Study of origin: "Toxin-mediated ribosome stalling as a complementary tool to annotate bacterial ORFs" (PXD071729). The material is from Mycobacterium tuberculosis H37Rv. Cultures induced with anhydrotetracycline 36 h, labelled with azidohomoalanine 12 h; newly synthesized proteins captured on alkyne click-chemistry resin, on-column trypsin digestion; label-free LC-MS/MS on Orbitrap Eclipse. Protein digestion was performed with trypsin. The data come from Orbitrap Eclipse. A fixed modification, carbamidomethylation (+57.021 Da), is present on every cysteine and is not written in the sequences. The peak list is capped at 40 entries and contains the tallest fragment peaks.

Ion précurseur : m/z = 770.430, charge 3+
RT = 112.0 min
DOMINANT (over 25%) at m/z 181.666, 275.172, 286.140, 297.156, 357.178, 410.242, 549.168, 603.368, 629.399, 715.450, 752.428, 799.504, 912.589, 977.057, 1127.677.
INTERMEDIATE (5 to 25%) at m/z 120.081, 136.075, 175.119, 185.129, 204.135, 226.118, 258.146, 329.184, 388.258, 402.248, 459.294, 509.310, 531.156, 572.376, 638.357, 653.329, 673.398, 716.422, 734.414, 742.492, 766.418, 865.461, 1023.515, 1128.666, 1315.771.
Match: GDIAPGAAIVESTGGTLGLGLALAGK 99%
Mods: none
Backbone bonds with an ion: 14 of 25
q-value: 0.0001
Protein match: S-sulfocysteine synthase (cysK2, Q79FV4)
Taxon: Mycobacterium tuberculosis
Measured neutral mass: 2308.268 Da
Order not fixed by the main ion series: G1-I3, P5-A8, V10-E11, S12-T13, G14-T16, G18-L19, G25-K26
Fragment assignments: [(204.135, "y(2)"), (275.172, "y(3)"), (388.258, "y(4)"), (459.294, "y(5)"), (572.376, "y(6)"), (629.399, "y(7)"), (799.504, "y(9)"), (912.589, "y(10)"), (1127.677, "y(13)"), (1315.771, "y(15)"), (977.057, "y(22)(2+)"), (286.140, "b(3)"), (357.178, "b(4)"), (653.329, "b(8)"), (766.418, "b(9)"), (258.146, "a(3)"), (329.184, "a(4)"), (185.129, "internal-IA"), (226.118, "internal-APG"), (297.156, "internal-APGA"), (410.242, "internal-PGAAI"), (509.310, "internal-PGAAIV")]